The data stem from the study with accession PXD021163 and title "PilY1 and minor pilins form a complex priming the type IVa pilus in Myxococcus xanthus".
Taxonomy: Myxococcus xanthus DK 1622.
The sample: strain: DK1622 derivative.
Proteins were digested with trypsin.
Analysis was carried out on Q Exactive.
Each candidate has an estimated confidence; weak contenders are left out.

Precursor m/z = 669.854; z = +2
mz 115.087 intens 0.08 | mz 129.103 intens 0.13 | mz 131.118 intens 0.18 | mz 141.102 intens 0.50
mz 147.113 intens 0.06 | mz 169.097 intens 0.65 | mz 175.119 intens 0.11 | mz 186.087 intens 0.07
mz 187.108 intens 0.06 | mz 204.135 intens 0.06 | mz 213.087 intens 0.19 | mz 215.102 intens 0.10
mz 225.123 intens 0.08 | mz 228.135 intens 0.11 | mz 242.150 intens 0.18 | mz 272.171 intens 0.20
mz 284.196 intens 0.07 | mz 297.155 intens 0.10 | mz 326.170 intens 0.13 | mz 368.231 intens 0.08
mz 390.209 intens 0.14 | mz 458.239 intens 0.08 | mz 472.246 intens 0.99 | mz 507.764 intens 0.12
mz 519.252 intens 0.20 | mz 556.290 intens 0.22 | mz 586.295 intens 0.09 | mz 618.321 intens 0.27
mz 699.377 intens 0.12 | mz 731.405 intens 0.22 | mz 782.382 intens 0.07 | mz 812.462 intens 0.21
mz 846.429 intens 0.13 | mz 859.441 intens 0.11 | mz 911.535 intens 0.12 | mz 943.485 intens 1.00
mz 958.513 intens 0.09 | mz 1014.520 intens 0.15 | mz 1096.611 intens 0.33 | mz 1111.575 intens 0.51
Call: AGVPAPDIVESGAR, confident, 99%
Modified residues: none
Share of listed intensity explained: 68%
Bond coverage: 9 of 13
Taxon: Myxococcus xanthus
Stretches of unproven order: A1-V3, S11-A13
Peak annotations:
175.119: y(1)
390.209: y(4)
519.252: y(5)
618.321: y(6)
731.405: y(7)
846.429: y(8)
943.485: y(9)
472.246: y(9)²⁺
1014.520: y(10)
507.764: y(10)²⁺
1111.575: y(11)
556.290: y(11)²⁺
228.135: b(3)
141.102: internal PA-CO
169.097: internal PA
213.087: internal PD
326.170: internal PDI
Probable co-eluting peptide: LQGQVLLQGEPR (2+), giving b(2) 242.150, y(2) 272.171, y(4) 458.239, y(5) 586.295, y(6) 699.377, y(7) 812.462, y(8) 911.535, y(10) 1096.611